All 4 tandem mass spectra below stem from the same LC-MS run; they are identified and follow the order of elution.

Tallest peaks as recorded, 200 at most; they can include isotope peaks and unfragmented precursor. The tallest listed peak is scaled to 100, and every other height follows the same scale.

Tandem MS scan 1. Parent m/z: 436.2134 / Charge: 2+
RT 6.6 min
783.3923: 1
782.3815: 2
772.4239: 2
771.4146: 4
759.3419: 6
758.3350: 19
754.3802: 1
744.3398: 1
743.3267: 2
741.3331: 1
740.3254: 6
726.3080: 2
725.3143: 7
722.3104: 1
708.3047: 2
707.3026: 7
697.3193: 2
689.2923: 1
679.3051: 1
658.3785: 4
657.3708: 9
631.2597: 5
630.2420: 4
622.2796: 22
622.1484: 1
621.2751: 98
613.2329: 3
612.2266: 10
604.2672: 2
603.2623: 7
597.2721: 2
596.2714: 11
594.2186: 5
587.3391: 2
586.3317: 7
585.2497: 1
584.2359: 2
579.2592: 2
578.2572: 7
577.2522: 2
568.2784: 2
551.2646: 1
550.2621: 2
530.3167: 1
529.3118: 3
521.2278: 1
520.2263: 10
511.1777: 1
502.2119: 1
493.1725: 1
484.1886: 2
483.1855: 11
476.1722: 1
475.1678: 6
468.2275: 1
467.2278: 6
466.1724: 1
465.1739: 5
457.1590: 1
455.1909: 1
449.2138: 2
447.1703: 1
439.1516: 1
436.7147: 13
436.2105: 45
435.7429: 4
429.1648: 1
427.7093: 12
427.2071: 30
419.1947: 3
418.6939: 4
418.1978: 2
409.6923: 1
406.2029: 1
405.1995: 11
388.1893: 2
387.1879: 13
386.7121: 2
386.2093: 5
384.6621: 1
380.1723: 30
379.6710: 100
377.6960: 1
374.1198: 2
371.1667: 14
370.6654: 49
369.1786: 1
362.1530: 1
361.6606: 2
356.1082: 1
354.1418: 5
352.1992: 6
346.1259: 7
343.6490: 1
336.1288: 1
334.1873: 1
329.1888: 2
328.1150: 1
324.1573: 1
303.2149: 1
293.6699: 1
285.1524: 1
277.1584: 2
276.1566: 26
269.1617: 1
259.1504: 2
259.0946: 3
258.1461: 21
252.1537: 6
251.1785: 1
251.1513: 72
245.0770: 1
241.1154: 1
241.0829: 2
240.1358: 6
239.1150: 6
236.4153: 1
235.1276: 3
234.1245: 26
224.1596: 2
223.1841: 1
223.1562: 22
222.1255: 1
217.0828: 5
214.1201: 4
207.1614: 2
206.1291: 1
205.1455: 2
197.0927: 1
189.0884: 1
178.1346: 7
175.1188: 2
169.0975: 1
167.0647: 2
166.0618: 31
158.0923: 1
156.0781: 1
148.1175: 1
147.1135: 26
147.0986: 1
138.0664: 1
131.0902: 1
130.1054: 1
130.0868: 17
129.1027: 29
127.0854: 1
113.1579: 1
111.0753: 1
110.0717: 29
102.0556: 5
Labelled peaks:
m/z 102.0556: imm. E
m/z 110.0717: imm. H
m/z 111.0753: imm. H 13C
m/z 129.1027: y1-H2O
m/z 130.0868: y1-NH3
m/z 130.1054: y1-H2O 13C
m/z 131.0902: y1-NH3 13C
m/z 147.1135: y1
m/z 148.1175: y1 13C
m/z 189.0884: TD-CO internal
m/z 217.0828: TD internal
m/z 223.1562: a2
m/z 224.1596: a2 13C
m/z 239.1150: HT internal
m/z 241.0829: EE-H2O internal
m/z 245.0770: DE internal
m/z 251.1513: b2
m/z 252.1537: b2 13C
m/z 258.1461: y2-H2O
m/z 259.0946: EE internal
m/z 259.1504: y2-H2O 13C
m/z 276.1566: y2
m/z 277.1584: y2 13C
m/z 328.1150: TDE-H2O internal
m/z 334.1873: b3-H2O
m/z 336.1288: HTD-H2O internal
m/z 346.1259: TDE internal
m/z 352.1992: b3
m/z 354.1418: HTD internal
m/z 356.1082: DEE-H2O internal
m/z 370.6654: y6-H2O^2
m/z 371.1667: y6-H2O^2 13C
m/z 374.1198: DEE internal
m/z 379.6710: y6^2
m/z 380.1723: y6^2 13C
m/z 387.1879: y3-H2O
m/z 388.1893: y3-H2O 13C
m/z 405.1995: y3
m/z 406.2029: y3 13C
m/z 427.2071: p-H2O^2
m/z 427.7093: p-H2O^2 13C
m/z 436.2105: p^2
m/z 436.7147: p^2 13C
m/z 449.2138: b4-H2O
m/z 467.2278: b4
m/z 468.2275: b4 13C
m/z 475.1678: TDEE internal
m/z 476.1722: TDEE internal 13C
m/z 483.1855: HTDE internal
m/z 484.1886: HTDE internal 13C
m/z 502.2119: y4-H2O
m/z 520.2263: y4
m/z 521.2278: y4 13C
m/z 568.2784: a5
m/z 578.2572: b5-H2O
m/z 579.2592: b5-H2O 13C
m/z 596.2714: b5
m/z 597.2721: b5 13C
m/z 603.2623: y5-H2O
m/z 604.2672: y5-H2O 13C
m/z 621.2751: y5
m/z 622.2796: y5 13C
m/z 697.3193: a6
m/z 707.3026: b6-H2O
m/z 708.3047: b6-H2O 13C
m/z 725.3143: b6
m/z 740.3254: y6-H2O
m/z 741.3331: y6-H2O 13C
m/z 758.3350: y6
m/z 759.3419: y6 13C
Top hit: LHTDEEK
Confidence: 0.99
Monoisotopic mass: 870.4083 Da
Bonds covered: 6 of 6
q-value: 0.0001
Observed mass: 870.412 Da
Residues whose order the peaks leave open: none

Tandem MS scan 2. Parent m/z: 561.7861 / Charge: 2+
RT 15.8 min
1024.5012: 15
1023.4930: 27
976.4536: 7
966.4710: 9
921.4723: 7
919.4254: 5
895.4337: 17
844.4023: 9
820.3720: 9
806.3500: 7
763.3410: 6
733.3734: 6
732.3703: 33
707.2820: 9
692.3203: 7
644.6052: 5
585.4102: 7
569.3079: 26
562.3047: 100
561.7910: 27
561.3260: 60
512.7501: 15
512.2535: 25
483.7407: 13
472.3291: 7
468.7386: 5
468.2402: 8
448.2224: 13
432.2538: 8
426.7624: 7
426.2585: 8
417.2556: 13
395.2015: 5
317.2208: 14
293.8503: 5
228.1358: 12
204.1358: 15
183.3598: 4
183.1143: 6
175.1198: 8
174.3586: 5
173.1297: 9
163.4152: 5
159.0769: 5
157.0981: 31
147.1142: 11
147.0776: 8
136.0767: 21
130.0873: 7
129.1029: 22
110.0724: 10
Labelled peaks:
m/z 110.0724: imm. H
m/z 129.1029: a2
m/z 130.0873: y1-NH3
m/z 136.0767: imm. Y
m/z 147.1142: y1
m/z 157.0981: b2
m/z 204.1358: y2
m/z 228.1358: b3
m/z 317.2208: y3
m/z 432.2538: y4
m/z 448.2224: y7^2
m/z 483.7407: y8^2
m/z 512.2535: y9^2
m/z 512.7501: y9^2 13C
m/z 569.3079: y5
m/z 732.3703: y6
m/z 733.3734: y6 13C
m/z 806.3500: b7
m/z 895.4337: y7
m/z 919.4254: b8
m/z 966.4710: y8
m/z 976.4536: b9
m/z 1023.4930: y9
m/z 1024.5012: y9 13C
Top hit: VGAYYHDIGK
Confidence: 0.99
Monoisotopic mass: 1121.5506 Da
Bonds covered: 9 of 9
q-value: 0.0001
Observed mass: 1121.558 Da
Residues whose order the peaks leave open: none

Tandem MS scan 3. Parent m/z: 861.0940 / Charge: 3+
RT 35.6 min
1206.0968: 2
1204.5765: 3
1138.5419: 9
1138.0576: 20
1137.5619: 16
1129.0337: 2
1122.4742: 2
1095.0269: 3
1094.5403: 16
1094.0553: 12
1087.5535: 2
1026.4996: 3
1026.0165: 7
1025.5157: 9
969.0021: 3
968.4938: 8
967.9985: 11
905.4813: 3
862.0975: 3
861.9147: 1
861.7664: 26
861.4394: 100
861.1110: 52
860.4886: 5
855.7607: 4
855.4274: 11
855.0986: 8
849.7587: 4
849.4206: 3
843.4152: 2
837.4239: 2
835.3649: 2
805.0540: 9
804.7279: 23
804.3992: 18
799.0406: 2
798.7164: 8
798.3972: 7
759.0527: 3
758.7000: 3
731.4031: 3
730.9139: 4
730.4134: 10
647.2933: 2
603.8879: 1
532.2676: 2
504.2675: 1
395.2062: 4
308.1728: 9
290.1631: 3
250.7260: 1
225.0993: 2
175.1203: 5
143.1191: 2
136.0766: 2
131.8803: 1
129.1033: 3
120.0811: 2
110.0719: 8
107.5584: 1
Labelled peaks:
m/z 110.0719: imm. H
m/z 136.0766: imm. Y
m/z 143.1191: a2
m/z 175.1203: y1
m/z 225.0993: HS internal
m/z 290.1631: b3-H2O
m/z 308.1728: b3
m/z 395.2062: b4
m/z 532.2676: b5
m/z 647.2933: b6
m/z 730.4134: y11^2
m/z 730.9139: y11^2 13C
m/z 804.3992: y20^3
m/z 804.7279: y20^3 13C
m/z 835.3649: b8
m/z 837.4239: y21^3
m/z 855.0986: p-H2O^3
m/z 855.4274: p-H2O^3 13C
m/z 855.7607: p-H2O^3 13C2
m/z 905.4813: y7
m/z 967.9985: y16^2
m/z 968.4938: y16^2 13C
m/z 969.0021: y16^2 13C2
m/z 1025.5157: y17^2
m/z 1026.0165: y17^2 13C
m/z 1094.0553: y18^2
m/z 1122.4742: b11
m/z 1137.5619: y19^2
m/z 1138.0576: y19^2 13C
m/z 1206.0968: y20^2
Top hit: AVHSHDGMTADWVRLPYEVLER
Confidence: 0.90
Monoisotopic mass: 2580.2543 Da
Bonds covered: 10 of 21
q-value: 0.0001
Observed mass: 2580.260 Da
Residues whose order the peaks leave open: G7-M8, T9-D11, W12-L15, P16-E21

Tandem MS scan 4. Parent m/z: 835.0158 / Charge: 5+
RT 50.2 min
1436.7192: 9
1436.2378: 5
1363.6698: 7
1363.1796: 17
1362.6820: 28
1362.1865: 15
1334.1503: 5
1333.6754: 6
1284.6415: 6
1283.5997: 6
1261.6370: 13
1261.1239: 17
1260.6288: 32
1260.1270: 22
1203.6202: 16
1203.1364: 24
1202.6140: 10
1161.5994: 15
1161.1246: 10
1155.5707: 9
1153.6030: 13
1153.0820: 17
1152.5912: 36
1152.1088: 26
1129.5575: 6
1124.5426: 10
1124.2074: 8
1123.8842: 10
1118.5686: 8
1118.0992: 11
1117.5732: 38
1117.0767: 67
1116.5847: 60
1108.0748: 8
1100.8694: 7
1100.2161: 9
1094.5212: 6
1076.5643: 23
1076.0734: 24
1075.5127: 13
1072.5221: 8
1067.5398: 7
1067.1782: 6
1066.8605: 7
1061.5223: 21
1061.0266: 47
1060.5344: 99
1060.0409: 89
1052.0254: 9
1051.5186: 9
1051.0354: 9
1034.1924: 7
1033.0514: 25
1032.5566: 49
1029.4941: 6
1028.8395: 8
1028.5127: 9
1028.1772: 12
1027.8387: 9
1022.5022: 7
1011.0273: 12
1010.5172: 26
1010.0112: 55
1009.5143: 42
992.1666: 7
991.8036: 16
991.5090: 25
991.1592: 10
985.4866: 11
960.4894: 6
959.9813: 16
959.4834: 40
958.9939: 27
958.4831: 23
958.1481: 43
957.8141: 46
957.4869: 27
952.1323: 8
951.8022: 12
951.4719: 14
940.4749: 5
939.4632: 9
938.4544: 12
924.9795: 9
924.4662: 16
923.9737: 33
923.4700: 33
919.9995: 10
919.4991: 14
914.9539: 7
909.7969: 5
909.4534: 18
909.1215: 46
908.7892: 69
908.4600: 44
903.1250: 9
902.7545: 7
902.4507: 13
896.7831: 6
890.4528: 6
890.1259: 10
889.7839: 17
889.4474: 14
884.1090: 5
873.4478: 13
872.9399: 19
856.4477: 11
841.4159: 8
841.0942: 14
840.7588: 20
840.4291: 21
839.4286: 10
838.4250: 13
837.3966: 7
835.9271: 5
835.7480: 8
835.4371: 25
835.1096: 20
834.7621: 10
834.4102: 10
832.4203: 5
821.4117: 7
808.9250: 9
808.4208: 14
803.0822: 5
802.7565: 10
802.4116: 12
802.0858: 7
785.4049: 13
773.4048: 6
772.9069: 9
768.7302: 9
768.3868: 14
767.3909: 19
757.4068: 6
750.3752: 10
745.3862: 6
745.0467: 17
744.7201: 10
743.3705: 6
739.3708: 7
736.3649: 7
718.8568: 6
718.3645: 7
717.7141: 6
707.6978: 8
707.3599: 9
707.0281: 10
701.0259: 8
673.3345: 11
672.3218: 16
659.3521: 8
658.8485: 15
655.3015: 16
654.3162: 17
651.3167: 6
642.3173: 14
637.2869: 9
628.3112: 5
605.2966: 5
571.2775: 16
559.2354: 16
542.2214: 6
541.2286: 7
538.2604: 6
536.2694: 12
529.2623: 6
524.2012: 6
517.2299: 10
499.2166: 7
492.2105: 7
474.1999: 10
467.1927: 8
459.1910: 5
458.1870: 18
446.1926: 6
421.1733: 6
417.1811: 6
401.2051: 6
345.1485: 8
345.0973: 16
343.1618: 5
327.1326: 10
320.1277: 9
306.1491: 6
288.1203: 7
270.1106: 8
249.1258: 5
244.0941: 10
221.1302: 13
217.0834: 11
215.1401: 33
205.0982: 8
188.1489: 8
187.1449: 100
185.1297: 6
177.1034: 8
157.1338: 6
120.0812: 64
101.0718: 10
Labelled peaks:
m/z 101.0718: imm. Q
m/z 120.0812: imm. F
m/z 157.1338: LA-CO internal
m/z 177.1034: FG-CO internal
m/z 185.1297: LA internal
m/z 187.1449: a2
m/z 188.1489: a2 13C
m/z 205.0982: FG internal
m/z 215.1401: b2
m/z 217.0834: TD internal
m/z 221.1302: TF-CO internal
m/z 244.0941: DQ internal
m/z 249.1258: TF internal
m/z 270.1106: ATD-H2O internal
m/z 288.1203: ATD internal
m/z 306.1491: TFG internal
m/z 320.1277: GFD internal
m/z 343.1618: IDN internal
m/z 401.2051: LATD internal
m/z 421.1733: GFDT internal
m/z 446.1926: TDQT internal
m/z 467.1927: FGFD internal
m/z 492.2105: DQTF internal
m/z 529.2623: y9-H2O^2
m/z 536.2694: y4
m/z 538.2604: y9^2
m/z 541.2286: b5-H2O
m/z 542.2214: b5-NH3
m/z 559.2354: b5
m/z 654.3162: b6-H2O
m/z 655.3015: b6-NH3
m/z 658.8485: y11^2
m/z 659.3521: y11^2 13C
m/z 672.3218: b6
m/z 673.3345: y18^3
m/z 707.0281: y19^3
m/z 707.3599: y19^3 13C
m/z 707.6978: y19^3 13C2
m/z 736.3649: y6
m/z 744.7201: y20^3
m/z 767.3909: b7-H2O
m/z 772.9069: y13^2
m/z 773.4048: y13^2 13C
m/z 785.4049: b7
m/z 802.0858: y22^3
m/z 808.4208: y14^2
m/z 808.9250: y14^2 13C
m/z 837.3966: y7
m/z 838.4250: b8-H2O
m/z 839.4286: b8-H2O 13C
m/z 840.4291: y23^3
m/z 840.7588: y23^3 13C
m/z 841.0942: y23^3 13C2
m/z 856.4477: b8
m/z 872.9399: y15^2
m/z 873.4478: y15^2 13C
m/z 889.4474: y24^3
m/z 889.7839: y24^3 13C
m/z 890.1259: y24^3 13C2
m/z 890.4528: y24^3 13C3
m/z 908.4600: y25^3
m/z 908.7892: y25^3 13C
m/z 909.1215: y25^3 13C2
m/z 909.4534: y25^3 13C3
m/z 914.9539: y16-NH3^2
m/z 923.4700: y16^2
m/z 923.9737: y16^2 13C
m/z 938.4544: y8
m/z 939.4632: y8 13C
m/z 940.4749: y8 13C2
m/z 957.4869: b9
m/z 958.4831: b9 13C
m/z 991.1592: y27^3
m/z 1009.5143: y18^2
m/z 1010.0112: y18^2 13C
m/z 1010.5172: y18^2 13C2
m/z 1011.0273: y18^2 13C3
m/z 1051.0354: y19-H2O^2
m/z 1051.5186: y19-NH3^2
m/z 1052.0254: y19-NH3^2 13C
m/z 1060.0409: y19^2
m/z 1060.5344: y19^2 13C
m/z 1072.5221: b10
m/z 1075.5127: y9
m/z 1108.0748: y20-NH3^2
m/z 1116.5847: y20^2
m/z 1117.0767: y20^2 13C
m/z 1117.5732: y20^2 13C2
m/z 1129.5575: y31^3
m/z 1152.1088: y21^2
m/z 1202.6140: y22^2
m/z 1260.1270: y23^2
m/z 1260.6288: y23^2 13C
m/z 1261.1239: y23^2 13C2
m/z 1283.5997: b12-H2O
m/z 1333.6754: y24^2
m/z 1362.1865: y25^2
m/z 1362.6820: y25^2 13C
m/z 1363.1796: y25^2 13C2
m/z 1363.6698: y25^2 13C3
Top hit: TIDNDLLATDQTFGFDTALTTATEALDKLHTTAESHHR
Confidence: 0.99
Monoisotopic mass: 4170.0142 Da
Bonds covered: 26 of 37
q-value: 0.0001
Observed mass: 4170.043 Da
Residues whose order the peaks leave open: T1-I2, D3-D5, T12-F13, T21-A22, L26-D27, K28-L29, A33-E34, S35-R38

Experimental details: The sample was obtained from Desulfofundulus sp. TPOSR. Protease: trypsin. Instrument and fragmentation method: Orbitrap Exploris 480, HCD.